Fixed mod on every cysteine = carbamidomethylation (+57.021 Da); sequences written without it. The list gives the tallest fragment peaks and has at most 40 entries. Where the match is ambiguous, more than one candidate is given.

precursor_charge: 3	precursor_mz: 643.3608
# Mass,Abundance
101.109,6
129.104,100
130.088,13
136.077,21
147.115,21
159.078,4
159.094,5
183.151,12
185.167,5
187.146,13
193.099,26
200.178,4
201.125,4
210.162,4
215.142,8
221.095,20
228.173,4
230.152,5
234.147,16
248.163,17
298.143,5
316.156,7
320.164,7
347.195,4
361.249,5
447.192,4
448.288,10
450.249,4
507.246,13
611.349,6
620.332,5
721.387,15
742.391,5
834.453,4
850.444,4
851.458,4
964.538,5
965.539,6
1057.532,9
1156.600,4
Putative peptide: no reliable match

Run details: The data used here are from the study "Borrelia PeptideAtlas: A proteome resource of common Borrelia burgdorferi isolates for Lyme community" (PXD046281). The sample material stems from Borreliella burgdorferi. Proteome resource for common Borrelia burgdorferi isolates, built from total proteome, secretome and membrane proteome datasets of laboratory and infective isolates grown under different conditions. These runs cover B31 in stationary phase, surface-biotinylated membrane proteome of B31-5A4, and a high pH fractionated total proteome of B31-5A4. The sample: strain: B31; time: stationary phase; method: Q Exactive.